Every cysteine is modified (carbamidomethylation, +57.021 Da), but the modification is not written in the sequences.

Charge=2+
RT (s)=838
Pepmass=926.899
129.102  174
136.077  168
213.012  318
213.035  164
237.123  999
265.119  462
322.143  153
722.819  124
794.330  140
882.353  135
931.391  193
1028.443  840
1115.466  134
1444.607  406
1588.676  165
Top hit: TYGSPTMSPHCDDEKK [highly likely]
Calculated monoisotopic mass: 1851.7767 Da; Matched intensity: 87%; Cleavages seen: 7 of 15; Source protein: Phosphomannomutase / phosphoglucomutase (SAMN04488557_4163, A0A1I7NWU2); Protein positions: 391-406; Residues whose order the peaks leave open: T1-Y2, P5-M7, C11-K16
Matched peaks: y6 = 794.33, y7 = 931.39, y8 = 1028.44, y9 = 1115.47, y12 = 1444.61, y12 2+ = 722.82, y14 = 1588.68, b2 = 265.12, b3 = 322.14, y1-H2O = 129.10, a2 = 237.12, Y immonium = 136.08

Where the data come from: The sample comes from Hyphomicrobium sp. MC8b. The sample: strain: MC8b; material: cells; medium: mineral minimal medium; time: exponential phase; genome: PRJEB40967. Protease for the digest: trypsin. The measurements were made on Q Exactive HF.